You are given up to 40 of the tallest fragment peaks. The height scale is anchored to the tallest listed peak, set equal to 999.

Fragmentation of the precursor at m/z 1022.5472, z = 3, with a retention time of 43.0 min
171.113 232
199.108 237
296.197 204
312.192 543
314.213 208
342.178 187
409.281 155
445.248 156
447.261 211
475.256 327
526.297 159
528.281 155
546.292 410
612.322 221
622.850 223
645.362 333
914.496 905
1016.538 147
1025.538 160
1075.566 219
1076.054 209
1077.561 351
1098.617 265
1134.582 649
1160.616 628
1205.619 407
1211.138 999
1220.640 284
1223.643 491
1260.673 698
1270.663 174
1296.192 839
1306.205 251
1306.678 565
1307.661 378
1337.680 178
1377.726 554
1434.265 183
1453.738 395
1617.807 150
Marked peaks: y4 = 526.297; y8 = 1025.538; y10 +PT = 1223.643; y10++ = 612.322; y11 +N = 1337.680; y18++ = 1075.566; y20++ +GL = 1160.616; y21++ +T = 1211.138; y22++ +V = 1260.673; y23++ +A = 1296.192; y24++ +Y = 1377.726; y25++ +L = 1434.265; b2 +TP = 199.108; b3 +L = 312.192; b4 +Y = 475.256; b5 +A = 546.292; b6 +V = 645.362; b23++ = 1270.663; y10-H2O = 1205.619; b5-H2O = 528.281; a2 = 171.113; a4 = 447.261; p-H2O+++ = 1016.538; int PLYA = 445.248
Matches:
1) TPLYAVTGLTNLLLEENPTENQKEHLK: fairly confident, 90%
Elemental formula: C136H221N35O45
Calculated monoisotopic mass: 3064.6081 Da
Intensity explained: 62%
Bond coverage: 11 of 26
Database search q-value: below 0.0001
Measured neutral mass: 3064.620 Da
Order not shown by the fragments: T1-P2, G8-L9, T10-E16, P18-T19, E20-K23, E24-K27

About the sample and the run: The study covers Cellulophaga lytica and Pseudosulfitobacter pseudonitzschiae. Conditions of this sample: material: cells from agar colonies; medium: RMAR agar (1.2% agar). The protein sample was treated with trypsin for digestion. Mass spectrometer Orbitrap Exploris 480, fragmentation HCD.